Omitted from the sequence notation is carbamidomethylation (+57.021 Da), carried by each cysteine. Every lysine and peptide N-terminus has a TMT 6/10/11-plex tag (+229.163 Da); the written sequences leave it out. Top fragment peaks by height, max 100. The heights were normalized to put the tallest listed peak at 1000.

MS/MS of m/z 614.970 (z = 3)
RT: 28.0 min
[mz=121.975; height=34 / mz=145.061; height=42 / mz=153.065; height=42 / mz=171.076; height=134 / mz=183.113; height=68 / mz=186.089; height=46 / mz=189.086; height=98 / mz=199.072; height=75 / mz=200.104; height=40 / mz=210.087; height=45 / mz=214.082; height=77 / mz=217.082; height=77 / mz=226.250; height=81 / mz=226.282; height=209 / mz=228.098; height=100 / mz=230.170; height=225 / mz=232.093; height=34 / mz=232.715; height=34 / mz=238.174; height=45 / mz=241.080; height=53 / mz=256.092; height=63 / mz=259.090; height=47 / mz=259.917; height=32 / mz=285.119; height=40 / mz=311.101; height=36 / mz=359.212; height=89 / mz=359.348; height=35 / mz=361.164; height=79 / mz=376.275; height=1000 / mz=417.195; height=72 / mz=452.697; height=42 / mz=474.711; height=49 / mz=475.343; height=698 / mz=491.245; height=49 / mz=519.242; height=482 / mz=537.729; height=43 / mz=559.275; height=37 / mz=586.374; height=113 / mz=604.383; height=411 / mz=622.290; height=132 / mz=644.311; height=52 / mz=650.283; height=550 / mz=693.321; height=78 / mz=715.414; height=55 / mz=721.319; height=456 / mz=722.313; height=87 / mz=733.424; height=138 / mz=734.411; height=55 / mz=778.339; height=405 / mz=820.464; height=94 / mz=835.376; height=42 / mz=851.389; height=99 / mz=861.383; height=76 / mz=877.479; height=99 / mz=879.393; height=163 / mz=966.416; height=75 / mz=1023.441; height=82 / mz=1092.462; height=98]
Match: ECMAGTSGSEEVK, 0.99
Modifications: only the fixed ones | Intensity explained: 81% | Backbone bonds with an ion: 12 of 12 | Protein: Kinectin (KTN1, Q86UP2) | Species: Homo sapiens | Neutral mass: 1841.888 Da
Labelled peaks:
145.06  int. SG
171.08  int. TS-H2O
189.09  int. TS
199.07  int. SE-H2O
214.08  int. SGS-H2O
217.08  int. SE
230.17  whole tag
232.09  int. SGS
238.17  y2^2
241.08  int. EE-H2O
259.09  int. EE
359.21  b1
376.28  y1
475.34  y2
491.25  a2
519.24  b2
586.37  y3-H2O
604.38  y3
622.29  a3
650.28  b3
693.32  a4
715.41  y4-H2O
721.32  b4
733.42  y4
778.34  b5
820.46  y5
851.39  a6
861.38  b6-H2O
877.48  y6
879.39  b6
966.42  b7
1023.44  b8
1092.46  b9-H2O

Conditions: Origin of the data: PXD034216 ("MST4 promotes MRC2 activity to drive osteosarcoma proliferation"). The sample was prepared from Homo sapiens. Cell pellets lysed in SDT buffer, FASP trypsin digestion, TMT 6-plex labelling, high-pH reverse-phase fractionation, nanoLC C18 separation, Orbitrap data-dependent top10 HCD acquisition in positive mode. Enzymatic digestion was performed using trypsin. Instrument: Orbitrap Fusion, HCD.